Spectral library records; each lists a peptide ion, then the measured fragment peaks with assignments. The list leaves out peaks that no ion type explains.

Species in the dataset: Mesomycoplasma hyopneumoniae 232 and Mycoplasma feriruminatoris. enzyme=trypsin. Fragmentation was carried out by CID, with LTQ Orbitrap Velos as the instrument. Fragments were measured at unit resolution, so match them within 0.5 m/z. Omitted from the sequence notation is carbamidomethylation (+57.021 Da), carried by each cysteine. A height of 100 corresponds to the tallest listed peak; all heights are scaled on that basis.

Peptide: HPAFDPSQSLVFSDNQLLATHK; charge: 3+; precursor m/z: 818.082
385.2[12] (y_3)
456.3[24] (y_4)
484.4[13] (b_9²⁺)
540.9[18] (b_10²⁺)
550.2[26] (b_5-H2O)
551.3[11] (b_5-H2O 13C)
568.3[15] (b_5)
569.3[25] (y_5)
581.4[17] (b_11-H2O²⁺)
590.5[15] (b_11²⁺)
637.5[40] (y_11²⁺)
682.4[24] (y_6)
687.1[17] (y_12²⁺)
772.8[95] (y_21³⁺)
862.4[12] (b_8-H2O)
877.1[23] (b_16-H2O²⁺)
880.4[17] (b_8)
924.6[22] (y_8)
943.3[100] (y_17²⁺)
949.5[21] (b_9-H2O)
967.5[15] (b_9)
1039.6[21] (y_9)
1062.5[21] (b_10-H2O)
1063.6[13] (b_10-H2O 13C)
1074.3[25] (y_19²⁺)
1080.5[23] (b_10)
1081.5[14] (b_10 13C)
1109.8[99] (y_20²⁺)
1126.6[59] (y_10)
1127.6[33] (y_10 13C)
1158.4[29] (y_21²⁺)
1179.6[21] (b_11)
1180.6[16] (b_11 13C)
1273.7[67] (y_11)
1274.7[47] (y_11 13C)
1372.8[16] (y_12)
1373.7[14] (y_12 13C)
Reliability: high, 99%

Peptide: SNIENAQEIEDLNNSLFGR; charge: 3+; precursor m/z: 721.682
379.3[89] (y_3)
380.3[22] (y_3 13C)
444.3[22] (b_4)
492.3[49] (y_4)
579.4[92] (y_5)
629.4[23] (b_6)
639.6[49] (y_11²⁺)
679.2[18] (b_12²⁺)
693.5[70] (y_6)
694.5[27] (y_6 13C)
757.5[27] (b_7)
768.2[25] (y_13²⁺)
792.8[32] (b_14²⁺)
807.5[100] (y_7)
808.5[56] (y_7 13C)
836.7[72] (b_15²⁺)
886.5[58] (b_8)
893.2[67] (b_16²⁺)
925.3[23] (y_16²⁺)
966.7[71] (b_17²⁺)
981.4[25] (y_17²⁺ or b_9-H2O)
999.6[34] (b_9)
1035.6[21] (y_9)
1128.6[25] (b_10)
1243.7[29] (b_11)
Reliability: high, 99%

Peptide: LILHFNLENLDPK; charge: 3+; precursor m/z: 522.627
199.2[10] (a_2)
226.2[4] (y_2-H2O)
244.2[28] (y_2)
359.3[6] (y_3)
370.0[4] (b_6²⁺)
472.3[11] (y_4)
477.2[12] (b_4)
491.0[27] (b_8²⁺)
548.1[11] (b_9²⁺)
586.4[37] (y_5)
587.4[7] (y_5 13C)
604.5[8] (b_10²⁺)
653.3[14] (b_11-H2O²⁺ or b_11-NH3²⁺)
662.1[65] (b_11²⁺)
670.6[100] (y_11²⁺)
715.5[14] (y_6)
716.6[5] (y_6 13C)
726.7[10] (y_12²⁺)
738.6[12] (b_6)
739.6[4] (b_6 13C)
851.6[10] (b_7)
852.6[4] (b_7 13C)
980.7[7] (b_8)
981.7[3] (b_8 13C)
1094.7[3] (b_9)
Reliability: high, 99%